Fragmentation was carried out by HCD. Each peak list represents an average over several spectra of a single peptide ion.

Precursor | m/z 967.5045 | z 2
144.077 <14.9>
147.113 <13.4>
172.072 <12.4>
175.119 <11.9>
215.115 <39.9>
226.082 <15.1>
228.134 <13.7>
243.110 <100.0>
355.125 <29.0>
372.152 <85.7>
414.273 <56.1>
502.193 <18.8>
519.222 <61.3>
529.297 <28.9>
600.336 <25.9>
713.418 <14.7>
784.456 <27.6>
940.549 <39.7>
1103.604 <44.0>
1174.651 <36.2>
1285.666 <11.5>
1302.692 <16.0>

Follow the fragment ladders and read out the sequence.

The neutral mass of the precursor (m/z 967.5045, 2+) is 1932.994 Da.

In the y series, reading runs from the C-terminus and begins at water plus a proton (19.018):
y1 147.113: +128.095 = K
y(n) 414.273: +267.160 = residues left unassigned
y(n) 529.297: +115.024 = D
y(n) 600.336: +71.039 = A
y(n) 713.418: +113.082 = L/I
y(n) 784.456: +71.038 = A
y(n) 940.549: +156.093 = a gap that may be R, or G + V (this step gives no order)
y(n) 1103.604: +163.055 = Y
y(n) 1174.651: +71.047 = A
MH+ exceeds the last y ion by 759.35, corresponding to residues left unassigned

b series, read from the N-terminus, beginning at a proton (1.007):
b(n) 172.072: +171.065 = a gap that may be G + N (this step gives no order)
b(n) 243.110: +71.038 = A
b(n) 372.152: +129.042 = E
b(n) 519.222: +147.070 = F

Across the two ladders, b 519.222 to the complement of y 1174.651: 241.14 = a gap that may be L/I + Q (this step gives no order)

So far the sequence reads <171.065>AEF<241.14>AY<156.093>ALAD<267.160>K, with masses in place of the unread parts. L is written for L/I.

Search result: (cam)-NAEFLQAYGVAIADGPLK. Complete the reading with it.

171.065 = (cam)-N (calculated 171.064)
241.14 = LQ (calculated 241.143)
156.093 = GV (calculated 156.090)
267.160 = GPL (calculated 267.158)
Whole peptide: calculated 1932.995 Da, measured 1932.994.

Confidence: 98%
Assigned peaks: 144.077 is a_1, 147.113 is y_1, 172.072 is b_1, 215.115 is a_2, 226.082 is b_2-NH3, 228.134 is internal GVA, 243.110 is b_2, 355.125 is b_3-NH3, 372.152 is b_3, 414.273 is y_4, 502.193 is b_4-NH3, 519.222 is b_4, 529.297 is y_5, 600.336 is y_6, 713.418 is y_7, 784.456 is y_8, 940.549 is y_10, 1103.604 is y_11, 1174.651 is y_12